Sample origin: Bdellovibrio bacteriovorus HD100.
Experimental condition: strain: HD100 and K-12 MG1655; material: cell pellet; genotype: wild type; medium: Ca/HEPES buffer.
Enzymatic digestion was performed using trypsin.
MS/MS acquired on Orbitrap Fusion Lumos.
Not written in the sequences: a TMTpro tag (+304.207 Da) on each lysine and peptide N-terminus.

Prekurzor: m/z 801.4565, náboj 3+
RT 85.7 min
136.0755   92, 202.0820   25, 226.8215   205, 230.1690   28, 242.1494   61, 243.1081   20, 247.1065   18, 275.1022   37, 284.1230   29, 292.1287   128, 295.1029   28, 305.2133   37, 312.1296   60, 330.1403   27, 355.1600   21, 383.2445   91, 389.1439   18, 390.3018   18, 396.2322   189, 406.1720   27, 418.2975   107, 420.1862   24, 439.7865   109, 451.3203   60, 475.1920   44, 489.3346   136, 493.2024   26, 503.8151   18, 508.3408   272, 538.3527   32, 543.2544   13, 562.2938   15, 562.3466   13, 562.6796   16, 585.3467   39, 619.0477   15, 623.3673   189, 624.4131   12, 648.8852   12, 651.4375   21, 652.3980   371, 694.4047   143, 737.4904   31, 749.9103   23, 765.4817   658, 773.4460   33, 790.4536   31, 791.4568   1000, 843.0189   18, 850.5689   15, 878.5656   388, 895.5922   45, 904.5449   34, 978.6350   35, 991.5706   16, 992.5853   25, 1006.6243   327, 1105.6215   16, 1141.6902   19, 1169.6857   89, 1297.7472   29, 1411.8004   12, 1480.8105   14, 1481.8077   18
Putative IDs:
1. LAYLLQYQNSIPADGK (confidence 99%)
Calculated mass: 2401.3502 Da
Matched intensity: 83%
Bond coverage: 15 of 15
Protein: YdiY protein (ydiY, Q6MRC5)
Protein positions: 209-224
Order not shown by the fragments: none
Assignments:
Y immonium: 136.0755
internal-NS: 202.0820
internal-LQ: 242.1494
internal-QN: 243.1081
internal-PAD: 284.1230
internal-QY: 292.1287
tag ion: 305.2133
internal-QNS-H2O: 312.1296
internal-QNS: 330.1403
a1: 390.3018
y5²⁺: 396.2322
internal-YQN: 406.1720
b1: 418.2975
internal-QYQ: 420.1862
y1: 451.3203
b2: 489.3346
internal-YQNS: 493.2024
y2: 508.3408
y3: 623.3673
b3: 652.3980
y4: 694.4047
a4: 737.4904
b4: 765.4817
y5-H2O: 773.4460
y5: 791.4568
a5: 850.5689
b5: 878.5656
y6: 904.5449
a6: 978.6350
y7: 991.5706
b6: 1006.6243
y8: 1105.6215
a7: 1141.6902
b7: 1169.6857
b8: 1297.7472
b9: 1411.8004
b10-H2O: 1480.8105
b10-H2O iso1: 1481.8077